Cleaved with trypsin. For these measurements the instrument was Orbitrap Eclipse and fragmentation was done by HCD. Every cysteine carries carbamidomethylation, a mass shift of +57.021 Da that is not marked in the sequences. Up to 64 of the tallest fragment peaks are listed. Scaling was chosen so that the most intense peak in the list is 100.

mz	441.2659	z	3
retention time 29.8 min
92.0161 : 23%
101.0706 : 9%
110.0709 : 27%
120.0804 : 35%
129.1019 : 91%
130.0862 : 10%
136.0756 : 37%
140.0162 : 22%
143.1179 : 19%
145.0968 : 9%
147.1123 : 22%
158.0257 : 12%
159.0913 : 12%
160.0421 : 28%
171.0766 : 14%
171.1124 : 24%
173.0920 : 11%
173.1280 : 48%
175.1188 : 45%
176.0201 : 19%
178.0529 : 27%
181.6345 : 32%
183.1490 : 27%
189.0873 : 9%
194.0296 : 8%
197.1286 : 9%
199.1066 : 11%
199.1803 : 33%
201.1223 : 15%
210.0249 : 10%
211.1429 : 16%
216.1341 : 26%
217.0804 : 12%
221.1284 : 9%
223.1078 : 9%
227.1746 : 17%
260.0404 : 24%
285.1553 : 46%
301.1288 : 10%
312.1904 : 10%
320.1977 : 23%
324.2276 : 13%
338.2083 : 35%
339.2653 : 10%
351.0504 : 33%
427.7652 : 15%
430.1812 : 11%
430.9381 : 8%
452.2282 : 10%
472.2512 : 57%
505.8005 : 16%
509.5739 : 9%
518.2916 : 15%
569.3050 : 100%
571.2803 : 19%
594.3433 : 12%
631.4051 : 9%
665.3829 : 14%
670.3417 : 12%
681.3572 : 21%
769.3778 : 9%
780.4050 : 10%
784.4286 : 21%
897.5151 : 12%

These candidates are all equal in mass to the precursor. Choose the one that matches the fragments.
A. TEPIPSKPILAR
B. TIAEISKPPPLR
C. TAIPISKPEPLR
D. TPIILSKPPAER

Choice D, TPIILSKPPAER.

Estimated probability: 99%
Fragment matches: 569.3050 [y5+], 472.2512 [y4+], 285.1553 [y5++], 175.1188 [y1+], 171.1124 [a2+], 784.4286 [y7+], 505.8005 [y9++], 324.2276 [int(PII)], 897.5151 [y8+], 199.1066 [b2+], 312.1904 [b3+]